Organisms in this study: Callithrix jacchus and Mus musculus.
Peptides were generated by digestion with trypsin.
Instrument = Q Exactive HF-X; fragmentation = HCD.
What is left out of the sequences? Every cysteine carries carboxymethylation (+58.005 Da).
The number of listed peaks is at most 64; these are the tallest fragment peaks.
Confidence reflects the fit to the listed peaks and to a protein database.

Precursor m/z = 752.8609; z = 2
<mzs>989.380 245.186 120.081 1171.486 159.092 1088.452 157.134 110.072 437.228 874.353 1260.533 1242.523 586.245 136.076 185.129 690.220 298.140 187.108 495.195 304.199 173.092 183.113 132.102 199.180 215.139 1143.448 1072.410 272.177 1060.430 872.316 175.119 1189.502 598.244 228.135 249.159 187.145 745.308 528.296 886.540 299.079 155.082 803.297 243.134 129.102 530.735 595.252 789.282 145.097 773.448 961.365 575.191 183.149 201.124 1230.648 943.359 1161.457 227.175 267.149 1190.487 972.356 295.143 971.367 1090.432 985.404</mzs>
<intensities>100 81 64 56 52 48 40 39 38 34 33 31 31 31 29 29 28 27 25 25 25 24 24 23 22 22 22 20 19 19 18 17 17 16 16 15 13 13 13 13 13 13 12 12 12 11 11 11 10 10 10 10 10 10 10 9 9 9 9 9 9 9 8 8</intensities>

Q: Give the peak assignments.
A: 110.072: imm H | 120.081: imm F | 132.102: y1 | 145.097: internal-TA-CO | 155.082: internal-TA-H2O | 157.134: internal-AI-CO | 159.092: imm W | 173.092: internal-TA | 183.113: internal-VT-H2O | 185.129: internal-AI | 201.124: internal-VT | 227.175: y2-H2O | 245.186: y2 | 272.177: a2 | 299.079: internal-HC | 437.228: b3 | 495.195: b7++ | 575.191: internal-HCFE | 586.245: b9-H2O++ | 595.252: b9++ | 598.244: b4 | 745.308: b5 | 874.353: b6 | 971.367: b7-H2O | 989.380: b7 | 1088.452: b8 | 1171.486: b9-H2O | 1189.502: b9 | 1242.523: b10-H2O | 1260.533: b10

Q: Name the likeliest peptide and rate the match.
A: WIHCFEDVTAII 99%

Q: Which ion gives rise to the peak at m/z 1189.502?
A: For m/z 1189.502, the assignment is b9: the first 9 residues (WIHCFEDVT), charge 1+.